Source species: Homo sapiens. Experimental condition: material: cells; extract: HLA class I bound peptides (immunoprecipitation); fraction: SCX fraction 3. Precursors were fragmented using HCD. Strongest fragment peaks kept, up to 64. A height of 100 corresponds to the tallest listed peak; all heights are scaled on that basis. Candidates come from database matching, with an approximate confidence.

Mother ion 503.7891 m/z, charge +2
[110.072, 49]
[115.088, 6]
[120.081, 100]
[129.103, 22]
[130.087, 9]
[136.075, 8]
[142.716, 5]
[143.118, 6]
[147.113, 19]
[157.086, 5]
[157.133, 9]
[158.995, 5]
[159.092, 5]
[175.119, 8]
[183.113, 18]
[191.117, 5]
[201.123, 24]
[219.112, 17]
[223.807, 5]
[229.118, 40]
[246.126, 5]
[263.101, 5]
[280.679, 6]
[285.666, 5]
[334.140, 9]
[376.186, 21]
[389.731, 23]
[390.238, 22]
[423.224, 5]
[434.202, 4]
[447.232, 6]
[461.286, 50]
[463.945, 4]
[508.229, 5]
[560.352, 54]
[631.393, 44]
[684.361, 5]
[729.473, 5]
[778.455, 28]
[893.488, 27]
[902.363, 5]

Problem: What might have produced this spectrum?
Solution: LN(+0.98)FAVASRK
Match confidence: firm, 99%

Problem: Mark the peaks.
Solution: {"imm F": 120.081, "y1-18": 129.103, "y1-17": 130.087, "y1": 147.113, "internal FA-28": 191.117, "a2": 201.123, "internal FA": 219.112, "b2": 229.118, "internal N(+0.98)F": 263.101, "y5^2+": 280.679, "internal N(+0.98)FA": 334.140, "b3": 376.186, "y7^2+": 389.731, "b4": 447.232, "y4": 461.286, "y5": 560.352, "y6": 631.393, "y7": 778.455, "y8": 893.488}